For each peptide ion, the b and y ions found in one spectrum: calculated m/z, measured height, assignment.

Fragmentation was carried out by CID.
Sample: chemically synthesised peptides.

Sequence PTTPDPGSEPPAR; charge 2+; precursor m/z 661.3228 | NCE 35
810.410,100 y(8)
1022.490,64 y(10)
511.749,57 y(10)++
512.235,57 b(5)
562.273,34 y(11)++
440.262,32 y(4)
405.709,16 y(8)++
882.384,14 b(9)
1123.538,10 y(11)
300.155,9 b(3)
569.304,5 y(5)
925.437,4 y(9)
463.222,3 y(9)++
713.358,2 y(7)
357.182,2 y(7)++
1224.585,2 y(12)
753.341,2 b(8)
979.437,2 b(10)
666.309,1 b(7)
609.288,1 b(6)
343.209,1 y(3)
1147.527,1 b(12)
199.108,1 b(2)
656.336,1 y(6)
1076.490,1 b(11)
246.156,1 y(2)
397.208,1 b(4)

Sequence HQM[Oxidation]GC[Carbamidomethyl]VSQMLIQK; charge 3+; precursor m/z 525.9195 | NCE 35
651.294,100 b(11)++
715.323,98 b(12)++
594.752,94 b(10)++
408.660,80 b(7)++
501.340,63 y(4)
538.210,60 b(9)++
729.281,58 b(6)
632.380,53 y(5)
424.239,53 y(7)++
388.255,49 y(3)
760.439,47 y(6)
847.471,44 y(7)
472.689,41 b(8)++
365.144,41 b(6)++
630.212,37 b(5)
315.610,20 b(5)++
275.171,20 y(2)
473.773,15 y(8)++
380.723,10 y(6)++
944.371,8 b(8)
413.160,7 b(3)
316.694,7 y(5)++
816.313,7 b(7)
582.299,6 y(10)++
470.182,6 b(4)
946.539,6 y(8)
266.125,3 b(2)
1188.496,3 b(10)
1075.412,2 b(9)
207.084,2 b(3)++
251.173,1 y(4)++
147.113,1 y(1)
1106.570,1 y(9)

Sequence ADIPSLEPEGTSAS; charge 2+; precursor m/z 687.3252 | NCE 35
648.284,100 y(7)
726.367,86 b(7)
777.326,33 y(8)
1074.495,21 y(11)
597.324,21 b(6)
300.155,3 b(3)
1110.531,3 b(11)
890.410,2 y(9)
952.462,2 b(9)
484.240,1 b(5)
1197.563,1 b(12)
422.188,1 y(5)
977.442,1 y(10)
551.231,1 y(6)
264.119,1 y(3)
397.208,1 b(4)
1009.484,1 b(10)
823.420,1 b(8)
1268.600,1 b(13)
365.167,1 y(4)

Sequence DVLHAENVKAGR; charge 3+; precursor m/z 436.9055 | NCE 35
491.265,100 y(9)++
547.807,90 y(10)++
328.187,66 b(3)
387.217,14 y(7)++
431.272,12 y(4)
530.341,9 y(5)
539.288,8 b(10)++
844.464,7 y(8)
773.426,5 y(7)
779.368,4 b(7)
878.437,4 b(8)
665.325,4 b(6)
644.384,4 y(6)
536.283,3 b(5)
503.769,3 b(9)++
567.799,3 b(11)++
597.341,3 y(11)++
265.674,2 y(5)++
439.722,2 b(8)++
268.645,1 b(5)++
333.166,1 b(6)++
175.119,1 y(1)
1006.532,1 b(9)
981.522,1 y(9)
1094.607,1 y(10)

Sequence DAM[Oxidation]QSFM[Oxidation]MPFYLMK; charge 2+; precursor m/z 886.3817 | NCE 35
798.422,100 y(6)
793.350,52 y(12)++
929.462,49 y(7)
1076.498,47 y(8)
843.301,47 b(7)
1223.566,37 y(9)
974.342,35 b(8)
1310.598,30 y(10)
828.868,26 y(13)++
391.237,24 y(3)
1381.526,16 b(11)
549.197,16 b(5)
1494.610,16 b(12)
554.301,15 y(4)
1438.657,13 y(11)
1625.651,11 b(13)
696.266,10 b(6)
719.832,8 y(11)++
1218.463,8 b(10)
701.369,8 y(5)
278.153,8 y(2)
1071.394,8 b(9)
334.107,7 b(3)
462.165,7 b(4)
612.287,3 y(9)++
1585.692,2 y(12)
465.235,1 y(7)++

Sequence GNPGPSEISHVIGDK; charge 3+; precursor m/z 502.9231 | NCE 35
668.349,100 y(13)++
668.373,100 y(6)
591.312,13 y(11)++
619.822,6 y(12)++
172.072,5 b(2)
326.146,1 b(4)
542.785,1 y(10)++
334.690,1 y(6)++
434.748,1 y(8)++
378.206,1 y(7)++
269.124,1 b(3)
319.161,1 y(3)
680.828,1 b(14)++
755.405,1 y(7)
432.245,1 y(4)
531.314,1 y(5)
594.804,1 b(12)++
623.315,1 b(13)++
839.389,1 b(9)
147.113,1 y(1)
266.160,1 y(5)++
868.489,1 y(8)
725.370,1 y(14)++
262.140,1 y(2)
538.262,1 b(11)++
160.084,1 y(3)++
639.273,1 b(7)